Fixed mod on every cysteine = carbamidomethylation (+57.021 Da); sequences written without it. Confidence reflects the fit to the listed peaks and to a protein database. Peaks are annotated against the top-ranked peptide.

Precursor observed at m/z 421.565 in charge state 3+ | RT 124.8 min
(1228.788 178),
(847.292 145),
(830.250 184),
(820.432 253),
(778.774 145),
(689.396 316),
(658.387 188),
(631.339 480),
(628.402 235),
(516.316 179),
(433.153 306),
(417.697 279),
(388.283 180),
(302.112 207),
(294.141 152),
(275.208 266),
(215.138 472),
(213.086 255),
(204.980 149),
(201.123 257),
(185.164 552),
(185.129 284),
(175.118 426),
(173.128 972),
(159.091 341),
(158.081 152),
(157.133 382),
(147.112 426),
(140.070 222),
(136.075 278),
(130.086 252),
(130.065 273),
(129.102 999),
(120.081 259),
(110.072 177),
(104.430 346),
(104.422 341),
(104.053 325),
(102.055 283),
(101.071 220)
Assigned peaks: 102.055 E immonium, 104.053 M immonium, 129.102 y1-H2O, 130.086 y1-NH3, 147.112 y1, 159.091 W immonium, 215.138 a2, 275.208 y2, 433.153 int MWD, 689.396 y5, 820.432 y6
Proposed peptide: LETVMWDIKK
Chance of being right: 0.90
PTMs: none | Chemical formula: C58H95N13O16S | Monoisotopic mass: 1261.6740 Da | Cleavages seen: 4 of 9 | Protein: Citrate synthase (prpC, A0ABR4RIM4) | Residues: 321-330 | Species: Bordetella bronchiseptica | Stretches of unproven order: L1-V4, W6-I8

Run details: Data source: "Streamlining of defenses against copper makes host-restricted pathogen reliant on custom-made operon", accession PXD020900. The sample was prepared from Bordetella bronchiseptica. Sample details: material: cells; medium: Stainer-Scholte medium. Enzymatic digestion was performed using trypsin. Acquisition was done on Q Exactive.